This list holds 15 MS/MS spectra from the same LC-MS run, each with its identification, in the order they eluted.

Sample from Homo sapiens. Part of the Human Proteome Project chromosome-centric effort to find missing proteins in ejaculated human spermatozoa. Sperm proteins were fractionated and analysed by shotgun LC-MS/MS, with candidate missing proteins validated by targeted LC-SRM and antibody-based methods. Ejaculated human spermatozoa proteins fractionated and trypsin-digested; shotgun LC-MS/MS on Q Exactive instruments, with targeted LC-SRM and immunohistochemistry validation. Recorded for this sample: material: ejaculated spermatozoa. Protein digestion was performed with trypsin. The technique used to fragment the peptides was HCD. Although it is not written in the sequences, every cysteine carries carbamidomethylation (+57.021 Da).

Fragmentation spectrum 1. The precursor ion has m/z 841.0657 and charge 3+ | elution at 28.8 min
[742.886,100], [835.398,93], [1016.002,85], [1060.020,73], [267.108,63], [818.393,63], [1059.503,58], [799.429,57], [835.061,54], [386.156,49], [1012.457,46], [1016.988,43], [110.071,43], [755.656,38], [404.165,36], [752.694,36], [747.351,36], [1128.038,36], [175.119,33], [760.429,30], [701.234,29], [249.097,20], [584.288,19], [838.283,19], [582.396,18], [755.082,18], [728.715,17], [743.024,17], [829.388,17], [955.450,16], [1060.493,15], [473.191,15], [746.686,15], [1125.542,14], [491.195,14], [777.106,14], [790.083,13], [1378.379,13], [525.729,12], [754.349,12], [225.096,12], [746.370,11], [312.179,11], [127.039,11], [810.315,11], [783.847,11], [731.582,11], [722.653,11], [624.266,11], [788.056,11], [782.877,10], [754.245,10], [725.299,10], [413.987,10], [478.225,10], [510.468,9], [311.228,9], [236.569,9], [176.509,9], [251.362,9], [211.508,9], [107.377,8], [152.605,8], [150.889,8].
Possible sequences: {"EHHSPQSHQQSLLGHAYGQSHR": 0.99}
Calculated monoisotopic mass: 2520.1755 Da; Mass error: -0.1 ppm; Intensity explained: 52%; Precursor neutral mass: 2520.175 Da
Explained peaks: H immonium = 110.071, y1 = 175.119, int. HS = 225.096, b2-H2O = 249.097, b2 = 267.108, y2 = 312.179, b3-H2O = 386.156, b3 = 404.165, b4-H2O = 473.191, y8²⁺ = 478.225, b4 = 491.195, b9-H2O²⁺ = 525.729, y5 = 584.288, b13-H2O²⁺ = 746.370, y6 = 747.351, y14-NH3²⁺ = 782.877, y7 = 818.393, precursor-H2O³⁺ = 835.061, precursor-NH3³⁺ = 835.398, y8 = 955.450, y9 = 1012.457, y18²⁺ = 1016.002, y19²⁺ = 1059.503, y10 = 1125.542, y20²⁺ = 1128.038

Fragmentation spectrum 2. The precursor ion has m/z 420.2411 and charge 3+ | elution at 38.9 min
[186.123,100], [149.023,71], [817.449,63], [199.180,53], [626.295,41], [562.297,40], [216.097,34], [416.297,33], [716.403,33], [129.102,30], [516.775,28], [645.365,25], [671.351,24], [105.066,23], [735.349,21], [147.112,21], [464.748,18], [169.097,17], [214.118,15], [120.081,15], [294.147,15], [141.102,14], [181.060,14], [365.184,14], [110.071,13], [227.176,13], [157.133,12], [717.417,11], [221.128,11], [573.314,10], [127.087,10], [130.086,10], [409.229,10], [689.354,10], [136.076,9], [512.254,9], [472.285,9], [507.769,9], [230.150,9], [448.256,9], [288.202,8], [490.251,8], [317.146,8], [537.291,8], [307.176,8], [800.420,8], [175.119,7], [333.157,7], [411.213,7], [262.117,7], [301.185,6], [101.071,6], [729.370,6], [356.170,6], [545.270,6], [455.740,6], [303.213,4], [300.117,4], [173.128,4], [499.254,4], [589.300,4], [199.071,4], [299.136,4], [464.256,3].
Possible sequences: {"ILSQTANDLRK": 0.99}
Calculated monoisotopic mass: 1257.7041 Da; Mass error: -2.1 ppm; Intensity explained: 36%; Precursor neutral mass: 1257.701 Da
Explained peaks: Q immonium = 101.071, y1-H2O = 129.102, y1-NH3 = 130.086, y1 = 147.112, a2 = 199.180, b2 = 227.176, int. SQT-H2O = 299.136, y2 = 303.213, int. SQT = 317.146, y7²⁺ = 409.229, y3 = 416.297, y8-H2O²⁺ = 464.256, y8-NH3²⁺ = 464.748, y9-H2O²⁺ = 507.769, y9²⁺ = 516.775, y10²⁺ = 573.314, y5 = 645.365, y6 = 716.403, y7-NH3 = 800.420, y7 = 817.449

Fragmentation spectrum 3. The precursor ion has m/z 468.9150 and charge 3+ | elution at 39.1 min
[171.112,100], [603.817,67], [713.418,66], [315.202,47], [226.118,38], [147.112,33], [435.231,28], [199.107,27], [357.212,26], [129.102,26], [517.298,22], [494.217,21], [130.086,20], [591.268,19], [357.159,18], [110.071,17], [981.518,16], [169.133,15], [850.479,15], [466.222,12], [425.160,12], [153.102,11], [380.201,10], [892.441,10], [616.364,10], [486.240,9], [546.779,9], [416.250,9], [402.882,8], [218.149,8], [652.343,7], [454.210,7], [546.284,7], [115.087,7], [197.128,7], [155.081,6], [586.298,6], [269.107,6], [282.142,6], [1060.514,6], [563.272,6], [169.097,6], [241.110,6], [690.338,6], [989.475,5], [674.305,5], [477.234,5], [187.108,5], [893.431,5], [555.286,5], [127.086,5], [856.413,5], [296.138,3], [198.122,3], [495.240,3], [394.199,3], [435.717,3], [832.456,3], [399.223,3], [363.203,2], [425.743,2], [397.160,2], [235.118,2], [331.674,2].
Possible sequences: {"TPPQMHPVTTPAK": 0.99}
Calculated monoisotopic mass: 1403.7231 Da; Mass error: +0.0 ppm; Intensity explained: 84%; Precursor neutral mass: 1403.723 Da
Explained peaks: H immonium = 110.071, y1-H2O = 129.102, y1-NH3 = 130.086, y1 = 147.112, int. PA = 169.097, int. PV-CO = 169.133, a2 = 171.112, int. PV = 197.128, int. PQ-CO = 198.122, b2 = 199.107, y2 = 218.149, int. PQ = 226.118, int. HP = 235.118, int. MH-CO = 241.110, int. MH = 269.107, y3 = 315.202, int. PQM = 357.159, y7²⁺ = 357.212, y4-NH3 = 399.223, y11³⁺ = 402.882, y4 = 416.250, y8²⁺ = 425.743, y12³⁺ = 435.231, b8-H2O²⁺ = 435.717, int. PPQM = 454.210, b9-H2O²⁺ = 486.240, int. PQMH = 494.217, y5 = 517.298, y10-H2O²⁺ = 546.284, y10-NH3²⁺ = 546.779, y10²⁺ = 555.286, int. PPQMH = 591.268, y11²⁺ = 603.817, y6 = 616.364, y12²⁺ = 652.343, b6-H2O = 674.305, int. PQMHPV = 690.338, y7 = 713.418, y8 = 850.479, y9 = 981.518

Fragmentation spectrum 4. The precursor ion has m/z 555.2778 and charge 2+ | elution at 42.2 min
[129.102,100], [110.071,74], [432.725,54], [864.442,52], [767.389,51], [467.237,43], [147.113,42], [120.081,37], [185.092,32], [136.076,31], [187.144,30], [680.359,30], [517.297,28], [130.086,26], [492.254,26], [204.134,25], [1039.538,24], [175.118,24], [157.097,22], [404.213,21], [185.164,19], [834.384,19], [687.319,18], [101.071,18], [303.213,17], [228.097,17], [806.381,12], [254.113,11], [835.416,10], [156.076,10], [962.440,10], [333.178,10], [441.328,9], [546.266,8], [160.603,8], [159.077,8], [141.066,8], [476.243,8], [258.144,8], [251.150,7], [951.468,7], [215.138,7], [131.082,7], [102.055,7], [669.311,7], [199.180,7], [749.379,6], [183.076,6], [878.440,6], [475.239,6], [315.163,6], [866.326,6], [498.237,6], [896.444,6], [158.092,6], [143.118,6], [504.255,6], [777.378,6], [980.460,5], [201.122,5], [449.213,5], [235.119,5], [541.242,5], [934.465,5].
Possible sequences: {"ASSPSYLAEGK": 0.99}
Calculated monoisotopic mass: 1108.5401 Da; Mass error: +0.9 ppm; Intensity explained: 57%; Precursor neutral mass: 1108.541 Da
Explained peaks: E immonium = 102.055, y1-H2O = 129.102, y1-NH3 = 130.086, a2 = 131.082, Y immonium = 136.076, b2-H2O = 141.066, y1 = 147.113, int. SP-CO = 157.097, b2 = 159.077, int. SP = 185.092, y2 = 204.134, b3-H2O = 228.097, y3-H2O = 315.163, y3 = 333.178, y4 = 404.213, y8²⁺ = 432.725, y9-H2O²⁺ = 467.237, y9²⁺ = 476.243, y5 = 517.297, precursor-H2O²⁺ = 546.266, y6 = 680.359, y7-H2O = 749.379, y7 = 767.389, b8 = 777.378, y8 = 864.442, y9 = 951.468

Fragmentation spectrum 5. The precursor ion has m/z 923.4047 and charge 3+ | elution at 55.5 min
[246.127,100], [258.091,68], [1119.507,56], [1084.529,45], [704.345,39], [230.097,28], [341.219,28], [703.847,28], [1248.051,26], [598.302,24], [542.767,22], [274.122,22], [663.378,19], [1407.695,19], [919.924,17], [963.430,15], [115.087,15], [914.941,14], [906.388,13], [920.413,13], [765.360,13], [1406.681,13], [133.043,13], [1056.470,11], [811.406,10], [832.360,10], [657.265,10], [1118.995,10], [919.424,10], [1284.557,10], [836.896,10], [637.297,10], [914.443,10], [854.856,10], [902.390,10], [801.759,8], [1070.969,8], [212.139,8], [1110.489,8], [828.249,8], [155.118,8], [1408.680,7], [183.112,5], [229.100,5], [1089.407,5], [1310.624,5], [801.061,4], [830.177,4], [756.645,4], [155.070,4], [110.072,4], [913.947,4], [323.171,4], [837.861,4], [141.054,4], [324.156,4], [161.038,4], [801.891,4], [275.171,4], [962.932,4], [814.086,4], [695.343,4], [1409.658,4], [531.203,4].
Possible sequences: {"CLPCPSQSPSSCPPQ[+0.9840]PCTKPCPPK": 0.90}
Calculated monoisotopic mass: 2767.1896 Da; Mass error: +1.0 ppm; Intensity explained: 62%; Precursor neutral mass: 2767.192 Da
Explained peaks: a1 = 133.043, int. PC-CO = 230.097, a2 = 246.127, int. PC = 258.091, b2 = 274.122, int. PPQ[+0.9840] = 324.156, y3 = 341.219, b4 = 531.203, y9²⁺ = 542.767, y5 = 598.302, int. PCPSQS = 657.265, y12-H2O²⁺ = 695.343, y12²⁺ = 704.345, y16²⁺ = 919.924, y17²⁺ = 963.430, y19²⁺ = 1070.969, y9 = 1084.529, y20-H2O²⁺ = 1110.489, y20²⁺ = 1119.507, y22²⁺ = 1248.051, y11 = 1310.624, y12 = 1407.695

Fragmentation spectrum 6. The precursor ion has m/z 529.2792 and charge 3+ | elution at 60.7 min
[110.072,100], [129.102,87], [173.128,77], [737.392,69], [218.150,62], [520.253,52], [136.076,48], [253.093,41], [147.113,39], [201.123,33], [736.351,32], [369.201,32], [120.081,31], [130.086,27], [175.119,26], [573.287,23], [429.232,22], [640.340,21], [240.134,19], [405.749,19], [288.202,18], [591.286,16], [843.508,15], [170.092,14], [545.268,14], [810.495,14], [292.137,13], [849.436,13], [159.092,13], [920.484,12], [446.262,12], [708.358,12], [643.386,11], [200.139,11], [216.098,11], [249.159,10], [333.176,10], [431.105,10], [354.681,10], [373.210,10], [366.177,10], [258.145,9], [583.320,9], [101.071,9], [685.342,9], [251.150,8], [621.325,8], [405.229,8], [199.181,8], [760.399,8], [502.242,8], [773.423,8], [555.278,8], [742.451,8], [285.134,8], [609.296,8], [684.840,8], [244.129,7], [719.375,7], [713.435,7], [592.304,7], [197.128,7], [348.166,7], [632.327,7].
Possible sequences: {"SLEKDYLPGHLDAK": 0.99}
Calculated monoisotopic mass: 1584.8148 Da; Mass error: +0.6 ppm; Intensity explained: 69%; Precursor neutral mass: 1584.816 Da
Explained peaks: H immonium = 110.072, y1-H2O = 129.102, y1-NH3 = 130.086, Y immonium = 136.076, y1 = 147.113, a2 = 173.128, y2-H2O = 200.139, b2 = 201.123, y2 = 218.150, int. EK-H2O = 240.134, int. KD = 244.129, int. HL = 251.150, int. EK = 258.145, y3 = 333.176, int. HLD = 366.177, y7²⁺ = 369.201, y4-NH3 = 429.232, y4 = 446.262, int. PGHLD = 520.253, b5-H2O = 555.278, b5 = 573.287, y5 = 583.320, int. PGHLDA = 591.286, y6 = 640.340, b12²⁺ = 684.840, b12²⁺ M+1 = 685.342, a6 = 708.358, y7-H2O = 719.375, b6 = 736.351, y7 = 737.392, b7 = 849.436

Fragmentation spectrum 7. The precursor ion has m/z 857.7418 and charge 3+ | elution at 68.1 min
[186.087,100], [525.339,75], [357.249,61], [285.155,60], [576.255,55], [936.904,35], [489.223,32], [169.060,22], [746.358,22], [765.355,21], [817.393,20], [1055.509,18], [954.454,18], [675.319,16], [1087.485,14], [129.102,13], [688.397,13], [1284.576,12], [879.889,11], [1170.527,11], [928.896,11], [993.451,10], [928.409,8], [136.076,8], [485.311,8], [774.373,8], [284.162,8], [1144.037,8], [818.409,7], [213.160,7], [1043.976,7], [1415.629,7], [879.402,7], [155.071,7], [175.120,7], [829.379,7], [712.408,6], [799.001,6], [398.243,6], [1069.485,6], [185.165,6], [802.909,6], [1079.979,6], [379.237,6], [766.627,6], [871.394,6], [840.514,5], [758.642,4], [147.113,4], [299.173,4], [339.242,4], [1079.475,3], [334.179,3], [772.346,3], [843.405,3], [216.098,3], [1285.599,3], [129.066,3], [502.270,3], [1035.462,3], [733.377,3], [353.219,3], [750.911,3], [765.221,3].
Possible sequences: {"GQVLSTINTNQMNN[+0.9840]THAAVSPCGR": 0.95}
Calculated monoisotopic mass: 2570.1966 Da; Mass error: +2.7 ppm; Intensity explained: 61%; Precursor neutral mass: 2570.204 Da
Explained peaks: b2-NH3 = 169.060, y1 = 175.120, int. VL-CO = 185.165, b2 = 186.087, int. VL = 213.160, int. NT = 216.098, int. VSP = 284.162, b3 = 285.155, b4 = 398.243, y4 = 489.223, y5 = 576.255, y6 = 675.319, y7 = 746.358, y14²⁺ = 772.346, y8 = 817.393, y16²⁺ = 879.889, y17-NH3²⁺ = 928.409, y17²⁺ = 936.904, y9 = 954.454, y18²⁺ = 993.451, y19-NH3²⁺ = 1035.462, y19²⁺ = 1043.976, y10 = 1055.509, y20²⁺ = 1087.485, y21²⁺ = 1144.037, y11 = 1170.527, y12 = 1284.576, y13 = 1415.629

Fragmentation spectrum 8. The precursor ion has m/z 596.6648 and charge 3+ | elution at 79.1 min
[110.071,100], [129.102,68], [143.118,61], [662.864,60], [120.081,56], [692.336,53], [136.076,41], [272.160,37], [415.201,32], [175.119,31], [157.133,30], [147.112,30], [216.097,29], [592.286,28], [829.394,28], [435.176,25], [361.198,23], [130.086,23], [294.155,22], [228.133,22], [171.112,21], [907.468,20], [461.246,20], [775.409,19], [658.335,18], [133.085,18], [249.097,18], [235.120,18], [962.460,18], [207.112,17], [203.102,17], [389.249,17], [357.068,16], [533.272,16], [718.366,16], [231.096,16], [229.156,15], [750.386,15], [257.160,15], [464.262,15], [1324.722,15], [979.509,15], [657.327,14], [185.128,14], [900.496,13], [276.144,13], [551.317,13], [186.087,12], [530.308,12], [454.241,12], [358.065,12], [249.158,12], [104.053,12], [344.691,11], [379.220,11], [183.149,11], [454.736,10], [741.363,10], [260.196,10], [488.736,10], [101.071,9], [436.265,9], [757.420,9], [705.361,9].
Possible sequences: {"AVGVHPPLELSHYQIK": 0.99}
Calculated monoisotopic mass: 1786.9730 Da; Mass error: -0.2 ppm; Intensity explained: 39%; Precursor neutral mass: 1786.973 Da
Explained peaks: Q immonium = 101.071, H immonium = 110.071, y1-H2O = 129.102, y1-NH3 = 130.086, Y immonium = 136.076, a2 = 143.118, y1 = 147.112, b2 = 171.112, b3 = 228.133, y2 = 260.196, int. GVH = 294.155, y5²⁺ = 344.691, a5 = 436.265, b5 = 464.262, y4 = 551.317, y11²⁺ = 662.864, y6 = 775.409, b9 = 900.496, y11 = 1324.722

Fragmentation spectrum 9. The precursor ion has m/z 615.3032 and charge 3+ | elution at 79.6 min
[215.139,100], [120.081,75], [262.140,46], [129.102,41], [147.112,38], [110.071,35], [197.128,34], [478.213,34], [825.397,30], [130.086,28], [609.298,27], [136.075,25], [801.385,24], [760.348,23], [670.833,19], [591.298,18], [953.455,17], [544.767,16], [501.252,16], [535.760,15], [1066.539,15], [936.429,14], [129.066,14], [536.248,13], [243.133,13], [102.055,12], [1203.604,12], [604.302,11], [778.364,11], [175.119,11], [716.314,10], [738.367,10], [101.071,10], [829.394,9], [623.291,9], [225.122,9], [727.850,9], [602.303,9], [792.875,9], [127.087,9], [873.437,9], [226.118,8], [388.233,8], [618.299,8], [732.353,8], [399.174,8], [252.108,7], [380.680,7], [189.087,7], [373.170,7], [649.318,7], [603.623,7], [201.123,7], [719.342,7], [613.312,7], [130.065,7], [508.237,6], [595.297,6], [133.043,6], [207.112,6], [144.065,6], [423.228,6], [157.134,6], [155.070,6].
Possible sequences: {"EIFNHHIQSFLSEDK": 0.99}
Calculated monoisotopic mass: 1842.8901 Da; Mass error: -1.2 ppm; Intensity explained: 75%; Precursor neutral mass: 1842.888 Da
Explained peaks: Q immonium = 101.071, a1 = 102.055, H immonium = 110.071, F immonium = 120.081, y1-H2O = 129.102, y1-NH3 = 130.086, y1 = 147.112, int. LS = 201.123, a2 = 215.139, b2-H2O = 225.122, b2 = 243.133, int. NH = 252.108, y2 = 262.140, y3-H2O = 373.170, b6-H2O²⁺ = 380.680, int. FNH = 399.174, y4 = 478.213, b8-H2O²⁺ = 501.252, b9-H2O²⁺ = 544.767, y5 = 591.298, y10²⁺ = 602.303, precursor-H2O³⁺ = 609.298, b10-H2O²⁺ = 618.299, b5-H2O = 623.291, y11²⁺ = 670.833, y12-NH3²⁺ = 719.342, y12²⁺ = 727.850, y6 = 738.367, b6-H2O = 760.348, b6 = 778.364, y13-NH3²⁺ = 792.875, y13²⁺ = 801.385, y7 = 825.397, b7-H2O = 873.437, y8-NH3 = 936.429, y8 = 953.455, y9 = 1066.539, y10 = 1203.604

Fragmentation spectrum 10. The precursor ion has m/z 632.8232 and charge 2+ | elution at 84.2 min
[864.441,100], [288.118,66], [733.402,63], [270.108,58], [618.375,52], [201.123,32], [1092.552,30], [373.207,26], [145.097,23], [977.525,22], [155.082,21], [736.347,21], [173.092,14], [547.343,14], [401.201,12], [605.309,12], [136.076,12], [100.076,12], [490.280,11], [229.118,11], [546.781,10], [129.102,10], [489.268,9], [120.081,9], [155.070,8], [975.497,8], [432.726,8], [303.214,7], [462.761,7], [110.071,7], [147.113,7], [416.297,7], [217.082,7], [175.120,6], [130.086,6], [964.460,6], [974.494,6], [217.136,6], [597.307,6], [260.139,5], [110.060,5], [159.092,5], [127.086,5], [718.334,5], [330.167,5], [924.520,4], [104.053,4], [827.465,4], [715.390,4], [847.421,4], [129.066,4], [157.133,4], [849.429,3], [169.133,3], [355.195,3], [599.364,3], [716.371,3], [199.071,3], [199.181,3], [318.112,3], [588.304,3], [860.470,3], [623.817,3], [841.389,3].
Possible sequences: {"ATDIMDAMLRK": 0.99}
Calculated monoisotopic mass: 1263.6315 Da; Mass error: +0.3 ppm; Intensity explained: 77%; Precursor neutral mass: 1263.632 Da
Explained peaks: M immonium = 104.053, y1-H2O = 129.102, y1-NH3 = 130.086, a2 = 145.097, y1 = 147.113, b2-H2O = 155.082, b2 = 173.092, int. TD-H2O = 199.071, int. DI-CO = 201.123, int. TD = 217.082, int. DI = 229.118, b3-H2O = 270.108, b3 = 288.118, y2 = 303.214, int. MDA = 318.112, int. TDI = 330.167, a4 = 373.207, b4 = 401.201, y3 = 416.297, y7²⁺ = 432.726, y8²⁺ = 489.268, y9²⁺ = 546.781, y4 = 547.343, y10-H2O²⁺ = 588.304, y10²⁺ = 597.307, y5 = 618.375, precursor-H2O²⁺ = 623.817, y6-H2O = 715.390, y6-NH3 = 716.371, y6 = 733.402, y7-NH3 = 847.421, y7 = 864.441, y8 = 977.525, y9 = 1092.552

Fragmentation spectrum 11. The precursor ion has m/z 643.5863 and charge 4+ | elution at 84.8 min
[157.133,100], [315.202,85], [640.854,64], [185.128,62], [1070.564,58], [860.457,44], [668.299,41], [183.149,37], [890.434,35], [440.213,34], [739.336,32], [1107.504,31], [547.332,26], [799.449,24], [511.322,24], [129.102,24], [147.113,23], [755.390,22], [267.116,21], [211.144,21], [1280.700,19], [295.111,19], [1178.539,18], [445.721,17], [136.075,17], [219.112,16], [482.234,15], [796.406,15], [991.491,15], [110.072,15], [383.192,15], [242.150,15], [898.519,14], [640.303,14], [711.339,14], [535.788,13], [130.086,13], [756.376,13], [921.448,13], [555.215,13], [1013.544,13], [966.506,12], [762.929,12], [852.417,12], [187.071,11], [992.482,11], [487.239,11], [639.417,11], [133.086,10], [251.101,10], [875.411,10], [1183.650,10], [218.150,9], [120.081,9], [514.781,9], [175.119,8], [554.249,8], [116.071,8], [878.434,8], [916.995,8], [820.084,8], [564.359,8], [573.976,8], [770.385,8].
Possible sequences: {"LAGEGSSHLPLGGDPLGDVCKPVPAK": 0.99}
Calculated monoisotopic mass: 2570.3163 Da; Mass error: -0.1 ppm; Intensity explained: 65%; Precursor neutral mass: 2570.316 Da
Explained peaks: H immonium = 110.072, y1-H2O = 129.102, y1-NH3 = 130.086, y1 = 147.113, a2 = 157.133, int. LP-CO = 183.149, b2 = 185.128, int. GE = 187.071, int. LP = 211.144, y2 = 218.150, b3 = 242.150, y3 = 315.202, int. GDPL = 383.192, int. PLGGD = 440.213, y5 = 511.322, y10²⁺ = 535.788, y17³⁺ = 573.976, y6 = 639.417, y12²⁺ = 640.854, a8 = 711.339, b8 = 739.336, y15²⁺ = 755.390, y24³⁺ = 796.406, y7 = 799.449, y25³⁺ = 820.084, b9 = 852.417, y17²⁺ = 860.457, y8 = 898.519, y18²⁺ = 916.995, y9 = 1013.544, y10 = 1070.564, y11 = 1183.650, y12 = 1280.700

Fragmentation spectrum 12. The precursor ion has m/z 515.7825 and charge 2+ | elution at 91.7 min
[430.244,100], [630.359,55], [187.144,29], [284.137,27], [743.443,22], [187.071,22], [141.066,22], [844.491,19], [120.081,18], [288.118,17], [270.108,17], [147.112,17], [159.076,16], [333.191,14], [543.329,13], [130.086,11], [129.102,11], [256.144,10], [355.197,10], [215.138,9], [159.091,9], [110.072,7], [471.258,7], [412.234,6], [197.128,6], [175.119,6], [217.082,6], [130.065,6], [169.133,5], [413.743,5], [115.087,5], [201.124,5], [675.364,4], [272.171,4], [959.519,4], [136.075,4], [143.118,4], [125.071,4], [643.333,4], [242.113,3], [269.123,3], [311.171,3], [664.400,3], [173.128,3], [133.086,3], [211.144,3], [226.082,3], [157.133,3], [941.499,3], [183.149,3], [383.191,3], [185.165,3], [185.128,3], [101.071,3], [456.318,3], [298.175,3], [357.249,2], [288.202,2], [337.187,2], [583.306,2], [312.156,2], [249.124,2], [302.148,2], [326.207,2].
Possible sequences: {"ADTLSLPWK": 0.99}
Calculated monoisotopic mass: 1029.5495 Da; Mass error: +0.9 ppm; Intensity explained: 76%; Precursor neutral mass: 1029.550 Da
Explained peaks: y1-H2O = 129.102, y1-NH3 = 130.086, y1 = 147.112, a2 = 159.076, W immonium = 159.091, int. LS-CO = 173.128, int. LP-CO = 183.149, b2 = 187.071, int. TL-CO = 187.144, int. TL-H2O = 197.128, int. LS = 201.124, int. LP = 211.144, int. TL = 215.138, int. DT = 217.082, int. PW-CO = 256.144, b3-H2O = 270.108, int. PW = 284.137, b3 = 288.118, int. SLP = 298.175, y2 = 333.191, b4-H2O = 383.191, y3-H2O = 412.234, y7-H2O²⁺ = 413.743, y3 = 430.244, y8-H2O²⁺ = 471.258, y4 = 543.329, b6-H2O = 583.306, y5 = 630.359, y6 = 743.443, y7 = 844.491, y8-H2O = 941.499, y8 = 959.519

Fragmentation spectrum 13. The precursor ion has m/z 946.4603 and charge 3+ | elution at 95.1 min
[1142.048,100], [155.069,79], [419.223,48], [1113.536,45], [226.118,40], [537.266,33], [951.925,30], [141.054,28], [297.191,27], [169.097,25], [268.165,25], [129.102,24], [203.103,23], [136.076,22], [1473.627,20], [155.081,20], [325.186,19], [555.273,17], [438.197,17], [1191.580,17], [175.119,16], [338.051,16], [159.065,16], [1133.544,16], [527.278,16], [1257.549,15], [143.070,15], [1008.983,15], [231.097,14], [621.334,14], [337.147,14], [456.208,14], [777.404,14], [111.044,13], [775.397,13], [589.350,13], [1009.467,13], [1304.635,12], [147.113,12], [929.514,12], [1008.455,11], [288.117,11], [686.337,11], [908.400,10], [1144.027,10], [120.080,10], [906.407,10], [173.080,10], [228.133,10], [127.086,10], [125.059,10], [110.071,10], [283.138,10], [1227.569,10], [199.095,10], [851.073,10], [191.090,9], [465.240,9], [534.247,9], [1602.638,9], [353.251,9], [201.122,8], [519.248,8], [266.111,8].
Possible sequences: {"TEGPAVGPLISTLQSEGYMSERDGSQK": 0.99}
Calculated monoisotopic mass: 2836.3549 Da; Mass error: +1.5 ppm; Intensity explained: 57%; Precursor neutral mass: 2836.359 Da
Explained peaks: int. GP-CO = 127.086, y1-H2O = 129.102, Y immonium = 136.076, y1 = 147.113, int. GP = 155.081, int. PA = 169.097, int. IS = 201.122, a2 = 203.103, int. GPA = 226.118, int. AVG = 228.133, b2 = 231.097, int. PAV = 268.165, b3 = 288.117, int. GPAV = 325.186, y4 = 419.223, b5-H2O = 438.197, b5 = 456.208, a6 = 527.278, y5 = 534.247, b6-H2O = 537.266, b6 = 555.273, y16²⁺ = 908.400, y17²⁺ = 951.925, y20²⁺ = 1113.536, y21-NH3²⁺ = 1133.544, y21²⁺ = 1142.048, y22²⁺ = 1191.580, y11 = 1257.549, y13 = 1473.627

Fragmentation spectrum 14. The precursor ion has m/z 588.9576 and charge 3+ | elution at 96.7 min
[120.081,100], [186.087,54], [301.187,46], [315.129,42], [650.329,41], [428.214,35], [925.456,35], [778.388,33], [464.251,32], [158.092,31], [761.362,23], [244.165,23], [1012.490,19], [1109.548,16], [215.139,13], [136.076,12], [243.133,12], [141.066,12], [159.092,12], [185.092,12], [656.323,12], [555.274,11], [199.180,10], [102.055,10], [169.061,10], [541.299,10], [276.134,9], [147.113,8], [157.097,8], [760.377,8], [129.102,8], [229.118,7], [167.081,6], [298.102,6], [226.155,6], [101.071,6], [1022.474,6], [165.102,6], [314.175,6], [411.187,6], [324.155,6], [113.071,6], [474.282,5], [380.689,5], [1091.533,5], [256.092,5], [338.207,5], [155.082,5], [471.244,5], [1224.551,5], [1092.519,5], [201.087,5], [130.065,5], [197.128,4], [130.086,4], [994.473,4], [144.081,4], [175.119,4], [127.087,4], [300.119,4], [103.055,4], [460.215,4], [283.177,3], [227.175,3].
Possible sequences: {"NAELIDPSFQWYGPK": 0.99}
Calculated monoisotopic mass: 1763.8519 Da; Mass error: -0.5 ppm; Intensity explained: 89%; Precursor neutral mass: 1763.851 Da
Explained peaks: Q immonium = 101.071, E immonium = 102.055, F immonium = 120.081, int. GP-CO = 127.087, y1-H2O = 129.102, y1-NH3 = 130.086, Y immonium = 136.076, y1 = 147.113, int. GP = 155.082, int. PS-CO = 157.097, a2 = 158.092, W immonium = 159.092, int. PS-H2O = 167.081, b2-NH3 = 169.061, int. PS = 185.092, b2 = 186.087, int. LI-CO = 199.180, int. AE = 201.087, int. EL-CO = 215.139, y2-H2O = 226.155, int. LI = 227.175, int. ID = 229.118, int. EL = 243.133, y2 = 244.165, int. FQ = 276.134, y3-H2O = 283.177, b3-NH3 = 298.102, int. DPS = 300.119, y3 = 301.187, b3 = 315.129, b4-NH3 = 411.187, b4 = 428.214, int. PSFQ = 460.215, y4 = 464.251, int. ELID = 471.244, b5 = 541.299, y9²⁺ = 555.274, y5 = 650.329, b6 = 656.323, y6-NH3 = 761.362, y6 = 778.388, y7 = 925.456, y8-H2O = 994.473, y8 = 1012.490, y9-H2O = 1091.533, y9-NH3 = 1092.519, y9 = 1109.548

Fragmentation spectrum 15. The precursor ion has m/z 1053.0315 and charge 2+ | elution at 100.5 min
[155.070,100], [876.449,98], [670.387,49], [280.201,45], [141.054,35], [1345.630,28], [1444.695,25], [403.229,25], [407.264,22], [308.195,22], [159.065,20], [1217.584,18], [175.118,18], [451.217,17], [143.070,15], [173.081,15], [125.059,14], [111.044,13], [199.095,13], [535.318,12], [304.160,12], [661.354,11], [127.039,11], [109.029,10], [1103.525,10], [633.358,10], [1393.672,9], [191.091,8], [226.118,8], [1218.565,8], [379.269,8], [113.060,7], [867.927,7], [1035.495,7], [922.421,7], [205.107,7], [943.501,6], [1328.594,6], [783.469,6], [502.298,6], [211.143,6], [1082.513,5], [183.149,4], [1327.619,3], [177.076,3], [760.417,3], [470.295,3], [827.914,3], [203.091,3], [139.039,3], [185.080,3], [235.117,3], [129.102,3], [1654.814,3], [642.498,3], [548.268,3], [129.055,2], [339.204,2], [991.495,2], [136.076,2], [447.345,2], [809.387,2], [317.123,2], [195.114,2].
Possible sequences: {"[-17.0265]-QELPPIVQNCCLPAVVER": 0.99}
Calculated monoisotopic mass: 2104.0445 Da; Mass error: +1.9 ppm; Intensity explained: 52%; Precursor neutral mass: 2104.048 Da
Explained peaks: y1 = 175.118, int. LP-CO = 183.149, int. PP = 195.114, int. LP = 211.143, y2 = 304.160, int. LPP = 308.195, y3 = 403.229, int. PPIV = 407.264, b4 = 451.217, y4 = 502.298, int. PPIVQ = 535.318, b5 = 548.268, a6 = 633.358, b6 = 661.354, y6 = 670.387, b7 = 760.417, y7 = 783.469, y14²⁺ = 827.914, y15-NH3²⁺ = 867.927, y15²⁺ = 876.449, y8 = 943.501, y9 = 1103.525, y10 = 1217.584, y11-H2O = 1327.619, y11-NH3 = 1328.594, y11 = 1345.630, y12 = 1444.695, y14 = 1654.814